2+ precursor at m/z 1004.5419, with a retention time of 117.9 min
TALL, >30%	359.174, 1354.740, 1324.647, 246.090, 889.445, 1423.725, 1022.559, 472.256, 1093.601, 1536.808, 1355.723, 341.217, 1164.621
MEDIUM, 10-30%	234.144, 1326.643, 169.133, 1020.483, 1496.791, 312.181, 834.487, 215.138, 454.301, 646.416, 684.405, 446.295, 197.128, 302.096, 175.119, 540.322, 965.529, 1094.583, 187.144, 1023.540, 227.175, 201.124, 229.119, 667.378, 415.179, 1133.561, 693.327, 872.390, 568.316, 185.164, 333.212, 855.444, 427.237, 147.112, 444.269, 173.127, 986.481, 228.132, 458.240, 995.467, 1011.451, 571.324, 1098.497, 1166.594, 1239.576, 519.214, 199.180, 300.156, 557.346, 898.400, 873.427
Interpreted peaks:
y1 +K 147.112
y2 +S 234.144
y3 +V 333.212
y4 +L 446.295
y6 +SL 646.416
y8 +ST 834.487
y9 +M 965.529
y10 +G 1022.559
y12 +AA 1164.621
y13 +C[Carbamidomethyl] 1324.647
y14 +V 1423.725
y15 +L 1536.808
b2 +MN 246.090
b3 +I 359.174
b4 +L 472.256
b6 +LV 684.405
b5-NH3 568.316
b6-NH3 667.378
int SL-CO 173.127
int IL-CO 199.180
int SL 201.124
int IL 227.175
int NI 228.132
int NIL 341.217
int NILL 454.301
Leading candidate: MNILLVC[Carbamidomethyl]AAGMSTSLLVSK (fairly confident)
Modified residues: carbamidomethylation on C7
Precursor mass error: +6.3 ppm
From protein: PTS system lichenan-specific transporter subunit IIB (BATR1942_17250, A0ABN3ZEJ8)
Taxon: Bacillus atrophaeus
Precursor neutral mass: 2007.069 Da
Residues whose order the peaks leave open: M1-N2, S12-T13, S14-L15

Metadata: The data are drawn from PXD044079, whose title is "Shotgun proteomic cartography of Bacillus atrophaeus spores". Species: Bacillus atrophaeus ATCC 9372. Enzymatic digestion was performed using trypsin. MS used: Q Exactive HF.